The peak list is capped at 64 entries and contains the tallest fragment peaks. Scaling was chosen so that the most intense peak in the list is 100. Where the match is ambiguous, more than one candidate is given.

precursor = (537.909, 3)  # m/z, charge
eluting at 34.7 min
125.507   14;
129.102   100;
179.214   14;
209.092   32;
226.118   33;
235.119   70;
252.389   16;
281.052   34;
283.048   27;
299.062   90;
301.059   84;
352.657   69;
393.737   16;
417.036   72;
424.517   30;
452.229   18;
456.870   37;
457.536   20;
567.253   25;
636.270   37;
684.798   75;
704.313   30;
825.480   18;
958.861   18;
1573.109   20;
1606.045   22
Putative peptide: DKPHEDSVHDYNR
Chance of being right: 0.90
PTMs: none
Elemental formula: C67H98N22O25
Calculated mass: 1610.7073 Da
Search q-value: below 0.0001
Protein: FCH domain-containing protein (TRIADDRAFT_59405, B3S4Z5)
Observed mass: 1610.705 Da
Order not shown by the fragments: D1-K2, H4-V8, Y11-R13
Fragment annotation:
226.12,b2-H2O
352.66,y5++
424.52,y10+++
452.23,y3
456.87,y11+++
567.25,y4
636.27,y10++
684.80,y11++
704.31,y5

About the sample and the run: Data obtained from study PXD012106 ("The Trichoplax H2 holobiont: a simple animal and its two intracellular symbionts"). Species sampled: Trichoplax sp. H2. Conditions of this sample: material: whole animals. Peptides were produced with trypsin as the protease. Fragmentation: HCD; instrument: Q Exactive.